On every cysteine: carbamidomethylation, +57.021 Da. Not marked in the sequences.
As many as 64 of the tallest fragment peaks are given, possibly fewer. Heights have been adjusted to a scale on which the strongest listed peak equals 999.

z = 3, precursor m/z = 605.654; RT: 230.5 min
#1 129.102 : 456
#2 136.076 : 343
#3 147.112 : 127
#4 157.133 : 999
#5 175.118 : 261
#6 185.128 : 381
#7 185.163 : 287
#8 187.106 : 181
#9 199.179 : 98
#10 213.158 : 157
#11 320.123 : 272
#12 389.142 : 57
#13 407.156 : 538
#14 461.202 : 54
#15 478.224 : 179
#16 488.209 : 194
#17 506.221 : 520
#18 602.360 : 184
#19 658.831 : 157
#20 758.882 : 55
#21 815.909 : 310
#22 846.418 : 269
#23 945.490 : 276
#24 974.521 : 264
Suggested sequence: ALNSIEELVEDIRQ[Deamidated]GK (fairly confident)
Modifications: deamidation on Q14
Monoisotopic mass: 1813.9422 Da
Explained intensity: 58%
Bond coverage: 7 of 15
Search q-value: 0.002
Source protein: 3,4-dihydroxy-2-butanone 4-phosphate synthase (ribAB-I, Q88QH7)
Species: Pseudomonas putida
Ion assignments: 147.11 (y1); 602.36 (y5); 846.42 (y7); 945.49 (y8); 658.83 (y11²⁺); 758.88 (y13²⁺); 815.91 (y14²⁺); 185.13 (b2); 129.10 (y1-H2O); 187.11 (y2-NH3); 157.13 (a2); 185.16 (int(LV-CO)); 213.16 (int(LV))

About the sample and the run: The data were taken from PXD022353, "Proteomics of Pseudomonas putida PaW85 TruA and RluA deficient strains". The sample derives from Pseudomonas putida KT2440. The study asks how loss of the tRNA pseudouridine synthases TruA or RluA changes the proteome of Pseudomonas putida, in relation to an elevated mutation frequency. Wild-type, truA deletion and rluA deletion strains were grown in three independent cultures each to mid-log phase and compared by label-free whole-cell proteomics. The sample: strain: PaW85 (KT2440 isogenic); material: whole cells; genotype: rluA deletion; medium: M9 glucose + casamino acids; time: mid-log phase. Protein cleavage by trypsin. Recorded on LTQ Orbitrap XL.